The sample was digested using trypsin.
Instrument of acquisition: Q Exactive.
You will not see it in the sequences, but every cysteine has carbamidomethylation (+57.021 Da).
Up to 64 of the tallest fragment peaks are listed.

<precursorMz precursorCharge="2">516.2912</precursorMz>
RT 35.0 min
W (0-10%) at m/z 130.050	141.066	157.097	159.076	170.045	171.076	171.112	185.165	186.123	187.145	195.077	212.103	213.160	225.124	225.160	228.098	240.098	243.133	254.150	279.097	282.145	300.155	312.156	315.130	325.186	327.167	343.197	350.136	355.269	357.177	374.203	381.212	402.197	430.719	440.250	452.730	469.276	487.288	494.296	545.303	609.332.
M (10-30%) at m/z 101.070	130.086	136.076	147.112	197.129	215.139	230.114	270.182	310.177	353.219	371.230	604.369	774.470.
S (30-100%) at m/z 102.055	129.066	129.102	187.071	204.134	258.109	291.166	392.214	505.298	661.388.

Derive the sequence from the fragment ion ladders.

Taking the precursor at m/z 516.2912 with its charge of 2+, we get a neutral mass of 1030.568 Da.

y series | from C-terminus | start H2O + H+ (19.018):
y1 147.112: +128.094 = K
y2 204.134: +57.022 = G
y3 291.166: +87.032 = S
y4 392.214: +101.048 = T
y5 505.298: +113.084 = L/I
y6 604.369: +99.071 = V
y7 661.388: +57.019 = G
y8 774.470: +113.082 = L/I
What is left from the last y ion to MH+: 257.11 = possibly A + W, or E + Q

b series from the N-terminal end, starting value H+ (1.007):
b? 129.066: +128.059 = possibly Q, or A + G
b? 258.109: +129.043 = E

So far the sequence reads <gap 128.059>ELGVLTSGK, with masses in place of the unread parts. I and L are not distinguished.

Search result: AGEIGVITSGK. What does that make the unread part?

128.059 = AG (calculated 128.059)
Peptide mass: 1030.566 Da (calculated).

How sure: very strong, 99%
Marked peaks: a2 (101.070), Imm-E (102.055), b2 (129.066), y1-18 (129.102), y1-17 (130.086), y1 (147.112), internal-GV (157.097), internal-GE-28 (159.076), internal-IG (171.112), internal-VI-28 (185.165), y2-18 (186.123), internal-GE (187.071), internal-IT-28 (187.145), internal-IT-18 (197.129), y2 (204.134), internal-VI (213.160), internal-IT (215.139), internal-EI-18 (225.124), a3 (230.114), b3-18 (240.098), internal-EI (243.133), b3 (258.109), internal-IGV (270.182), internal-GEI-18 (282.145), y3 (291.166), internal-GEI (300.155), internal-GEIG (357.177), internal-GVIT (371.230), y4-18 (374.203), y4 (392.214), y5-18 (487.288), y5 (505.298), y6 (604.369), y7 (661.388), y8 (774.470)